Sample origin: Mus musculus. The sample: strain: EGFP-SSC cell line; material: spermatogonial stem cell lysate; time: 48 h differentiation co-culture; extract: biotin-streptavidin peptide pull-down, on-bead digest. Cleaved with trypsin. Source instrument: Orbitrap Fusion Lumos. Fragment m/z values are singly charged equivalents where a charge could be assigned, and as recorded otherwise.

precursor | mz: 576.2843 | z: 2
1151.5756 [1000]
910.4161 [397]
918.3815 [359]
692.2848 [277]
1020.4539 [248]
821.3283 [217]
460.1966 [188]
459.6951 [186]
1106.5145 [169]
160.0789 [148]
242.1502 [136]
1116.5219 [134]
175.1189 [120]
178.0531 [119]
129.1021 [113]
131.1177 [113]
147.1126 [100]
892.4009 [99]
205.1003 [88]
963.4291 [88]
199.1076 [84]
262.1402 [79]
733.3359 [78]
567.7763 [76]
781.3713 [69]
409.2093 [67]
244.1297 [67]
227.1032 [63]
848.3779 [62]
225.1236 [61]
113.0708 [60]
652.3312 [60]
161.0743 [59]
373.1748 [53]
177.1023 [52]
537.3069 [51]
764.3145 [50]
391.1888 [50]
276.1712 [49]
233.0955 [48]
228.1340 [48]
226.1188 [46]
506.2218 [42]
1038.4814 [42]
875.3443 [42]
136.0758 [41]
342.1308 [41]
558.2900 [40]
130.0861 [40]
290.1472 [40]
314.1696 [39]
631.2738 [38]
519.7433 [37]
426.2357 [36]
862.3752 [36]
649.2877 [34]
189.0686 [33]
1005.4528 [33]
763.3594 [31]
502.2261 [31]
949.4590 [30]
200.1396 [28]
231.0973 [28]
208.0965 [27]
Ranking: {"LQEEDKFDK": "secure"}
Chemical formula: C50H78N12O19
Bonds covered: 8 of 8
Precursor neutral mass: 1150.554 Da
Explained peaks:
1151.5756 [1000] = ?
910.4161 [397] = y7
918.3815 [359] = ?
692.2848 [277] = ?
1020.4539 [248] = y8-H2O
821.3283 [217] = ?
460.1966 [188] = ?
459.6951 [186] = ?
1106.5145 [169] = ?
160.0789 [148] = ?
242.1502 [136] = b2
1116.5219 [134] = ?
175.1189 [120] = ?
178.0531 [119] = ?
129.1021 [113] = y1-H2O
131.1177 [113] = ?
147.1126 [100] = y1
892.4009 [99] = y7-H2O
205.1003 [88] = ?
963.4291 [88] = ?
199.1076 [84] = ?
262.1402 [79] = y2
733.3359 [78] = ?
567.7763 [76] = p-NH3 2+
781.3713 [69] = y6
409.2093 [67] = y3
244.1297 [67] = y2-H2O
227.1032 [63] = ?
848.3779 [62] = ?
225.1236 [61] = b2-NH3
113.0708 [60] = ?
652.3312 [60] = y5
161.0743 [59] = ?
373.1748 [53] = internal EDK
177.1023 [52] = ?
537.3069 [51] = y4
764.3145 [50] = ?
391.1888 [50] = y6 2+
276.1712 [49] = ?
233.0955 [48] = ?
228.1340 [48] = ?
226.1188 [46] = ?
506.2218 [42] = internal DKFD
1038.4814 [42] = y8
875.3443 [42] = ?
136.0758 [41] = ?
342.1308 [41] = ?
558.2900 [40] = ?
130.0861 [40] = y1-NH3
290.1472 [40] = ?
314.1696 [39] = ?
631.2738 [38] = ?
519.7433 [37] = y8 2+
426.2357 [36] = ?
862.3752 [36] = ?
649.2877 [34] = ?
189.0686 [33] = ?
1005.4528 [33] = b8
763.3594 [31] = y6-H2O
502.2261 [31] = ?
949.4590 [30] = ?
200.1396 [28] = ?
231.0973 [28] = ?
208.0965 [27] = ?